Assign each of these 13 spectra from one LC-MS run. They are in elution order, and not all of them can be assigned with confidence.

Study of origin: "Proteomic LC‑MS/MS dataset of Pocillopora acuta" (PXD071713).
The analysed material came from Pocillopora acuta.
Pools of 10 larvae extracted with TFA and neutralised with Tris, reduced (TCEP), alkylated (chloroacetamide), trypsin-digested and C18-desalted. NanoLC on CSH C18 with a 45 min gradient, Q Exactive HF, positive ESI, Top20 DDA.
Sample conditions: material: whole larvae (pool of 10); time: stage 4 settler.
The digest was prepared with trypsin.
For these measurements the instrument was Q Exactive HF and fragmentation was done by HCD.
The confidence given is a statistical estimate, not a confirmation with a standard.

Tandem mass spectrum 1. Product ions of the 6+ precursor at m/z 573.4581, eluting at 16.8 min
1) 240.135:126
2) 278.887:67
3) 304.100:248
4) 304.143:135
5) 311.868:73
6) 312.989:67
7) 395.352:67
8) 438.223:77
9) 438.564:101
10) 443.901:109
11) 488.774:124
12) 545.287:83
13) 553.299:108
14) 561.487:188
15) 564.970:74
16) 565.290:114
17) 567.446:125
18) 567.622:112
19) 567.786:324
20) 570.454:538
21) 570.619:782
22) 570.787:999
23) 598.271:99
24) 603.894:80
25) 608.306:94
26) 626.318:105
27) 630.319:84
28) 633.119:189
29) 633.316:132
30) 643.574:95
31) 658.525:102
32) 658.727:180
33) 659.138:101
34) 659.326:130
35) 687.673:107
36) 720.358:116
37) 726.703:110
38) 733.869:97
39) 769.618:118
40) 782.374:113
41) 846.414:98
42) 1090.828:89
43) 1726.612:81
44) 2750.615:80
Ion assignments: none
Proposed peptide: not identified

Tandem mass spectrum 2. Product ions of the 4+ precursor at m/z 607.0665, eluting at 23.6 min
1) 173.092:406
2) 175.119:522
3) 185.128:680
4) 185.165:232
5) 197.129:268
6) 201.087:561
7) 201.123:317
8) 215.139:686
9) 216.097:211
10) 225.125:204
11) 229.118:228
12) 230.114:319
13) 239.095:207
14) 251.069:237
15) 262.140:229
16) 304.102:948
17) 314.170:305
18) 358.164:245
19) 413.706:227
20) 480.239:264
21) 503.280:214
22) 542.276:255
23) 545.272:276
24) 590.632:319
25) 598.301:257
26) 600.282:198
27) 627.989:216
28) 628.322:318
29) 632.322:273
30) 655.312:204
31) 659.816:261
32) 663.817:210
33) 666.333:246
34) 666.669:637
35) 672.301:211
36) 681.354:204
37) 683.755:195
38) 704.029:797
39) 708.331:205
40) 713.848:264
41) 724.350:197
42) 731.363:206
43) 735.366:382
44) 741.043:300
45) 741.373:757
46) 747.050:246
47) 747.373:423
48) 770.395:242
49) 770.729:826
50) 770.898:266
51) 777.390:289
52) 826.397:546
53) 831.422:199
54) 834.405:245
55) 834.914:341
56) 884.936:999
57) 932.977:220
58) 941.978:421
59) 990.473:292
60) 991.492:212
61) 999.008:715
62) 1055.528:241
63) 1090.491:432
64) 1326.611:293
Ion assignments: none
Proposed peptide: unassigned

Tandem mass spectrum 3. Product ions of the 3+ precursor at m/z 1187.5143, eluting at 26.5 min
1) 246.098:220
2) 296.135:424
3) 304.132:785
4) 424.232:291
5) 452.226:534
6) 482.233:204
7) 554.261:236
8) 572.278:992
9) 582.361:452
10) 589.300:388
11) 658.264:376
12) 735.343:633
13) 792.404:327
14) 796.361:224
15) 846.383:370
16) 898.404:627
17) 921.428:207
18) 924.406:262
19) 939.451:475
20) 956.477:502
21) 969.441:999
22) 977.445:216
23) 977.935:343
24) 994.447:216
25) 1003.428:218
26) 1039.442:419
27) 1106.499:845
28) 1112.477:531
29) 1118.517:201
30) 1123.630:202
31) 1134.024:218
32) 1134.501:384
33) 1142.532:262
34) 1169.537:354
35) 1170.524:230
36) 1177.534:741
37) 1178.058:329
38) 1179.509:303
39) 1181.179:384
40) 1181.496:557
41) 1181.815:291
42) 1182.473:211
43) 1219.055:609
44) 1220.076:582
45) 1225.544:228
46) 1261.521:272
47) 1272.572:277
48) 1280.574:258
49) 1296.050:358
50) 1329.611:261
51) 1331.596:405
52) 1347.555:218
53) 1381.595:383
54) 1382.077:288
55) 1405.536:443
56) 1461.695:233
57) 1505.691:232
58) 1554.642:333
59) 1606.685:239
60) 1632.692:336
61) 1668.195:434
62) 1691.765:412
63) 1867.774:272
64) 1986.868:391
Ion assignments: none
Proposed peptide: unassigned

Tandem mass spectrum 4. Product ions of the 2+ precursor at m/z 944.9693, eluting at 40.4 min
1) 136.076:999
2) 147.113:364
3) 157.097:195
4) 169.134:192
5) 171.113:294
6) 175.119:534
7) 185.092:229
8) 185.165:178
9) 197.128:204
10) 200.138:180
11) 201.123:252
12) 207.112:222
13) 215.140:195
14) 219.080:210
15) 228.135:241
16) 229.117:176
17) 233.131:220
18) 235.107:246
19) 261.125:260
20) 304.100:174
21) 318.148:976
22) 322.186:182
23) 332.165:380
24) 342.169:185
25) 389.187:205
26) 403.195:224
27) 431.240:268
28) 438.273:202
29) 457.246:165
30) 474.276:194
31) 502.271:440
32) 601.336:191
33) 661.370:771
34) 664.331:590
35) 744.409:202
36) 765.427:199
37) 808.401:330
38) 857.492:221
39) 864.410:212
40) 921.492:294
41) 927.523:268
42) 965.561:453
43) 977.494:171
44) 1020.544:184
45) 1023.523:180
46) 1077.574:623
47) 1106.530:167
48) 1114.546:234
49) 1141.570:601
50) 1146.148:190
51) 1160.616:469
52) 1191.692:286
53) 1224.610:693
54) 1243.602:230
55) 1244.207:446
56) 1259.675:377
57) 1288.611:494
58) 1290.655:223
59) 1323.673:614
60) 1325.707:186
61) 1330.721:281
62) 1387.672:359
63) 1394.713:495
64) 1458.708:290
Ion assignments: 175.12 y1 +R, 322.19 y2 +F, 1020.54 y9, 1077.57 y10 +G, 1224.61 y11 +M[Oxidation], 1394.71 y13 +LG, 219.08 b2 +M[Oxidation]A, 332.17 b3 +L, 502.27 y9-NH3^2, 1330.72 y13-CH4SO, 601.34 b6-CH4SO, 228.14 internal GAV, 318.15 internal LGM[Oxidation], 136.08 immonium Y
Proposed peptide: M[Oxidation]ALYLGM[Oxidation]GAVALNETFR - very likely, 85%
Error: +0.9 ppm

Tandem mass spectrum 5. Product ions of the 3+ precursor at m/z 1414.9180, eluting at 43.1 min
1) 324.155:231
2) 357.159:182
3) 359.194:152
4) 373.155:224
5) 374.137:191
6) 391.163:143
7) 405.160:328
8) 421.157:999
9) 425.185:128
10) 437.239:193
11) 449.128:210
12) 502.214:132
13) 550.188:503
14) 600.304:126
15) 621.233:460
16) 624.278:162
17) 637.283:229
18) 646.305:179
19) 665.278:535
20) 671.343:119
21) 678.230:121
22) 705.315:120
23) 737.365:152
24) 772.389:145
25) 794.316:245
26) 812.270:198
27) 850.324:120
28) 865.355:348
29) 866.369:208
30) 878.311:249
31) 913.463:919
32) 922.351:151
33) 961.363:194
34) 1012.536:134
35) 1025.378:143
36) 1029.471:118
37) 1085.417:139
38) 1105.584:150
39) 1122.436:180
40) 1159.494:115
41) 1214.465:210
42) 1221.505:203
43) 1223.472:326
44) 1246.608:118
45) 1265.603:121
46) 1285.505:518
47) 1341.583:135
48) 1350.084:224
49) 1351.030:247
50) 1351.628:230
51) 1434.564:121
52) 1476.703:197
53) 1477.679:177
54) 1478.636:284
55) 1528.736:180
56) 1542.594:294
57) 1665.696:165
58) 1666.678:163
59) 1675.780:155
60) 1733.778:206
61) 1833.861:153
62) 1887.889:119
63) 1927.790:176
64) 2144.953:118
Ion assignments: none
Proposed peptide: no confident match
Seems to contain ions of: NYFAQIEQSAFNPASM[Oxidation]VPGIEASPDK (2+, m/z 1414.16): 359.19 y3, 425.19 b3, 624.28 b5, 646.31 y6, 737.37 b6, 913.46 y9, 1012.54 y10, 1528.74 y15, 1833.86 y18

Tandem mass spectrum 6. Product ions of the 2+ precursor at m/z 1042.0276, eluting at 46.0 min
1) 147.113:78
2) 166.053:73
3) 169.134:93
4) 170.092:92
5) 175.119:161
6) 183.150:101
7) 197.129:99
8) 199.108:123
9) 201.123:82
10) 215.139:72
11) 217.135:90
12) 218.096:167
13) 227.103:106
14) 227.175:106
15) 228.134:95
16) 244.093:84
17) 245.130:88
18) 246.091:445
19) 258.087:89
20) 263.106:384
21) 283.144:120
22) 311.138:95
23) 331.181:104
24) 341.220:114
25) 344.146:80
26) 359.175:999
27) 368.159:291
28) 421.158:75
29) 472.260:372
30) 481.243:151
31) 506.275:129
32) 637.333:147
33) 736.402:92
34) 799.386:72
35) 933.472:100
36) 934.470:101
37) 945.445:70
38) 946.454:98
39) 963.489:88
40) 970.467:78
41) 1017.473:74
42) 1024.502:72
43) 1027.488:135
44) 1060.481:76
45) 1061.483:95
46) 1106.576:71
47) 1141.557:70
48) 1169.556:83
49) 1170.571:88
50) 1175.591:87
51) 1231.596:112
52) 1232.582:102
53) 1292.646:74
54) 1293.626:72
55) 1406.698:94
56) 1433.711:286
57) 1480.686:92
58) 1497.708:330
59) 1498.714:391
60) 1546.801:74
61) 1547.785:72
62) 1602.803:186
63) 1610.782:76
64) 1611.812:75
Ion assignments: 147.11 y1 +K, 481.24 y4 +YNG, 637.33 y6 +GV, 736.40 y7 +V, 970.47 y9 +SM[Oxidation], 1027.49 y10 +G, 1497.71 y14, 1610.78 y15 +L, 246.09 b2 +NM, 359.18 b3 +I, 472.26 b4 +I, 963.49 y10-CH4SO, 1433.71 y14-CH4SO, 1480.69 y14-NH3, 1546.80 y15-CH4SO, 218.10 a2, 331.18 a3, 1498.71 y14 iso1
Proposed peptide: NMIILPEMIGSM[Oxidation]VGVYNGK selected as M+1 - very likely, 90%

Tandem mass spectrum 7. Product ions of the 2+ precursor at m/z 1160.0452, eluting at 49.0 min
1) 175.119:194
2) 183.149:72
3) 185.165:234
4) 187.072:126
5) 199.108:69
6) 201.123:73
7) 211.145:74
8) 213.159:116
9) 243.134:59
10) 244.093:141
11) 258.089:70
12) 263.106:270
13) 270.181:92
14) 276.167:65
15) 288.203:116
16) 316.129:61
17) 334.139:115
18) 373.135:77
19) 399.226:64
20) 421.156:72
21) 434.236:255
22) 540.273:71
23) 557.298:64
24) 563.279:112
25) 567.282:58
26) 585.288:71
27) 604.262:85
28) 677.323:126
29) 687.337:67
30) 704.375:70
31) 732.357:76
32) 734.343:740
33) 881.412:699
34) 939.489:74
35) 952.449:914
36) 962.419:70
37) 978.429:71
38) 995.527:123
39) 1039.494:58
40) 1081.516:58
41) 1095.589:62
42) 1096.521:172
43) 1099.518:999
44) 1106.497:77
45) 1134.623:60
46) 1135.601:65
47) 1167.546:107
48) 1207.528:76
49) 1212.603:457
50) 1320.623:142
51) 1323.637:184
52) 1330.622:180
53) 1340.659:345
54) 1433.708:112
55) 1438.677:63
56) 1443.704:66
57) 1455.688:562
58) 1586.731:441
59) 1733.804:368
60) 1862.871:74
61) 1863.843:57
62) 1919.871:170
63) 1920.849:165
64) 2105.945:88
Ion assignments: 175.12 y1 +R, 276.17 y2 +T, 434.24 y4 +GT, 563.28 y5 +E, 677.32 y6 +N, 734.34 y7 +G, 881.41 y8 +F, 952.45 y9 +A, 1099.52 y10 +F, 1212.60 y11 +L, 1340.66 y12 +Q, 1455.69 y13 +D, 1586.73 y14 +M, 1733.80 y15 +F, 1919.87 y17 +GE, 213.16 b2 +LV, 270.18 b3 +G, 399.23 b4 +E, 585.29 b6 +GE, 732.36 b7 +F, 978.43 b9 +MD, 1081.52 y10-H2O, 1323.64 y12-NH3, 567.28 b6-H2O, 185.17 a2, 187.07 internal GE, 244.09 internal DQ, 316.13 internal GEF-H2O, 334.14 internal GEF, 373.14 internal GEGE
Proposed peptide: LVGEGEFMDQLFAFGNEGTTR selected as M+1 - very likely, 90%

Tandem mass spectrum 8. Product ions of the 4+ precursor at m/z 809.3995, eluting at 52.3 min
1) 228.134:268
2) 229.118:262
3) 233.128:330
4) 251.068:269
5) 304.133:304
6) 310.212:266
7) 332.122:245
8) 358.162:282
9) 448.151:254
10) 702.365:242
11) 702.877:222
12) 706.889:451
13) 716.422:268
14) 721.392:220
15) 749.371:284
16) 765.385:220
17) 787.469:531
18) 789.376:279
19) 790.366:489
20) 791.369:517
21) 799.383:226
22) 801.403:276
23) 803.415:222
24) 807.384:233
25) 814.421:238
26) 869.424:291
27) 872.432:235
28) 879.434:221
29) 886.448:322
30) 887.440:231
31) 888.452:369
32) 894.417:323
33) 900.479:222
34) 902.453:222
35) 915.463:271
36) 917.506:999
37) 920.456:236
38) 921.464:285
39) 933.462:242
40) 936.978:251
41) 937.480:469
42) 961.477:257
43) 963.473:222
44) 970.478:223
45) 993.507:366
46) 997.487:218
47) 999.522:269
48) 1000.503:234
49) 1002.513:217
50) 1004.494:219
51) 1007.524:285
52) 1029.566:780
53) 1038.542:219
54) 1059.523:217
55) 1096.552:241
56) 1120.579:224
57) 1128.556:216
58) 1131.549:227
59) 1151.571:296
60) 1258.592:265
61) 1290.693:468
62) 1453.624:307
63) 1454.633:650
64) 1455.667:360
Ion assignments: none
Proposed peptide: no confident match

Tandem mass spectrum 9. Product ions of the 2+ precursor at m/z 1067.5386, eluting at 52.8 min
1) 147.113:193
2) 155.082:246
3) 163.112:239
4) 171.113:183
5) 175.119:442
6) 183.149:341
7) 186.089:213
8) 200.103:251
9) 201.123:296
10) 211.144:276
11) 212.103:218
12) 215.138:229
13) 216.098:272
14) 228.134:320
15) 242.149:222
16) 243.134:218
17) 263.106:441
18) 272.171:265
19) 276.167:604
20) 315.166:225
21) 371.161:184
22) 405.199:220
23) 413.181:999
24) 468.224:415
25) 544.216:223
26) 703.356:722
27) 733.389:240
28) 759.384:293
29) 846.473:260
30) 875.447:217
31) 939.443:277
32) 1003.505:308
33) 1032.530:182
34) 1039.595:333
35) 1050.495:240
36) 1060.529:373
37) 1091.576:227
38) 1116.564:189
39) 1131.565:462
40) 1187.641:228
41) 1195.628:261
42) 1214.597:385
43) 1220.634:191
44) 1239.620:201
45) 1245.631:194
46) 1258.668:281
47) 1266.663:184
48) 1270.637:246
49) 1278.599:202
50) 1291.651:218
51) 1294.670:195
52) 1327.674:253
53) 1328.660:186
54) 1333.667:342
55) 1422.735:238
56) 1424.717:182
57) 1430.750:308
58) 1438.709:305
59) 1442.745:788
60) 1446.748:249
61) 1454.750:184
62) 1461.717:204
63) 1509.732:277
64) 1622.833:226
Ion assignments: none
Proposed peptide: no peptide assigned

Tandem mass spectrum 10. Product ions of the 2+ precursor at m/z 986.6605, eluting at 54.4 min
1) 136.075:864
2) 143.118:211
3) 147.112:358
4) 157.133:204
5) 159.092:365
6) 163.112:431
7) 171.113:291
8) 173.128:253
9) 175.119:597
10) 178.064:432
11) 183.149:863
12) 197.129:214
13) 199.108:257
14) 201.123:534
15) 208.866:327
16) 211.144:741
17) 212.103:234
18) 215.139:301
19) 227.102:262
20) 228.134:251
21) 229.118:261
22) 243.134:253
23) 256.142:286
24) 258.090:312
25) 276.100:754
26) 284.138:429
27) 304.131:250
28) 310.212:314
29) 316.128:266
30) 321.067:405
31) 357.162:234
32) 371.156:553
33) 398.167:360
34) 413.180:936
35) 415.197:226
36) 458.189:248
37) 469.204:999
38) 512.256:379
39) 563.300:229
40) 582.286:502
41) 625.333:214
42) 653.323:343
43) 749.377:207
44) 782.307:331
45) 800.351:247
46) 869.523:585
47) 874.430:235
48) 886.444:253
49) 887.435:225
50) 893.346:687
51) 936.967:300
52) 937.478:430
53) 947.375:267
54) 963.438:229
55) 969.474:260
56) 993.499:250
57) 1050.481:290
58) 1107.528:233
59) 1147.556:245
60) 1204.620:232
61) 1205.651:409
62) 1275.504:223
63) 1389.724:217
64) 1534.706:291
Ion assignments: none
Proposed peptide: no peptide assigned

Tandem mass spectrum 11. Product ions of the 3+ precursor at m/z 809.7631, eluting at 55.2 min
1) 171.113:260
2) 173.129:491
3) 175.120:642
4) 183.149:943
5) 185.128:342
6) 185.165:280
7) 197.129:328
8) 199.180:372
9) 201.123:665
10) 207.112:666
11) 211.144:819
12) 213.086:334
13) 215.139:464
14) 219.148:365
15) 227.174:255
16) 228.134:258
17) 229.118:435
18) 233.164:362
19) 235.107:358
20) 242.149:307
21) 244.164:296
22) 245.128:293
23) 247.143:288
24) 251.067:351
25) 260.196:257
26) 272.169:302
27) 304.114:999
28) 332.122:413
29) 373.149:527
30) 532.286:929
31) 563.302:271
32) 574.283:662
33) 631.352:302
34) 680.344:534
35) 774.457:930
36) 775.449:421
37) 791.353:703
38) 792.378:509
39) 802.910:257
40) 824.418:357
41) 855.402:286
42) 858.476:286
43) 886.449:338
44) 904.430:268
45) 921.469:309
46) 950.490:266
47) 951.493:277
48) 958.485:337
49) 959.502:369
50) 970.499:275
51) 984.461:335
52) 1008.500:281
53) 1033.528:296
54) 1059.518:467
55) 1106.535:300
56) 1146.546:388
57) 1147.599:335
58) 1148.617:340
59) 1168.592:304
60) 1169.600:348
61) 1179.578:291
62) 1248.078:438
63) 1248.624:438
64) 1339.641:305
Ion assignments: none
Proposed peptide: unassigned

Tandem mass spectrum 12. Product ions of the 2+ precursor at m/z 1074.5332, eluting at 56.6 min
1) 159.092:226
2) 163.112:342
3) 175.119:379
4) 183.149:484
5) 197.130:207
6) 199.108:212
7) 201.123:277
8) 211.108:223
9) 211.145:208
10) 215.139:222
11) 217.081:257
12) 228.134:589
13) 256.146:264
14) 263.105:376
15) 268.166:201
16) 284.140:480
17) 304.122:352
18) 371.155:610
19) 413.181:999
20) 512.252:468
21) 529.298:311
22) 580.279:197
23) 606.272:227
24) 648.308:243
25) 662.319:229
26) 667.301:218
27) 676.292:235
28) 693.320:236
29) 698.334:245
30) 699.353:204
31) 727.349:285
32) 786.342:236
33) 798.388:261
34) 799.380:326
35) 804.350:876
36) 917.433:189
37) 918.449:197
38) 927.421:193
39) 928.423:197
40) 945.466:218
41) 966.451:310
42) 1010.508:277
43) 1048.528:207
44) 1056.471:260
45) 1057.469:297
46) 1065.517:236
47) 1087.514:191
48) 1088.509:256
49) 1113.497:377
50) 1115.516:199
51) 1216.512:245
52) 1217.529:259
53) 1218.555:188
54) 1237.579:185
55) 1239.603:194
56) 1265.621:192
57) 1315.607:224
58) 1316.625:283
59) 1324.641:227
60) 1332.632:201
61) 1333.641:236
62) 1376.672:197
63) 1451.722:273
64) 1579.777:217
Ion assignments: 667.30 y7, 966.45 y10 +GEL, 1065.52 y11 +V, 1265.62 y13 +SL, 1451.72 y14 +W, 159.09 immonium W
Proposed peptide: GVDPNTIWSLVGELGDGSFGK - toss-up, 60%

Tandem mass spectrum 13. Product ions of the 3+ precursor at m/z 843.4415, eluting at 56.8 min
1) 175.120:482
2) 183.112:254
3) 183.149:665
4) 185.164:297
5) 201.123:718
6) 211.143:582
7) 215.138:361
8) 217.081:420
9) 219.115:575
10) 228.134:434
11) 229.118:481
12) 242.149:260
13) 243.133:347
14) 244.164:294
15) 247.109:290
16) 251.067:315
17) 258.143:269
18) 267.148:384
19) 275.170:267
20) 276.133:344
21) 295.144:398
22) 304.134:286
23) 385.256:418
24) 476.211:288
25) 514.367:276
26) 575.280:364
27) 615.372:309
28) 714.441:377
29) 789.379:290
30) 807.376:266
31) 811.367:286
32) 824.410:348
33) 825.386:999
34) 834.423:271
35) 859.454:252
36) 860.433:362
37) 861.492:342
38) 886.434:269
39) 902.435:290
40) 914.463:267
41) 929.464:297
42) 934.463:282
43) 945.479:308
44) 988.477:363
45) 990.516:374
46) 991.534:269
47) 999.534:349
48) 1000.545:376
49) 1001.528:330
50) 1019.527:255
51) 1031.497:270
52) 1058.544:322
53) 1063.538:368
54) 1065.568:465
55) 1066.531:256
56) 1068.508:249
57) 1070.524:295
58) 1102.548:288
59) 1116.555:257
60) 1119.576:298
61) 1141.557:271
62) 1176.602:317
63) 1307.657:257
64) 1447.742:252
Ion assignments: none
Proposed peptide: none found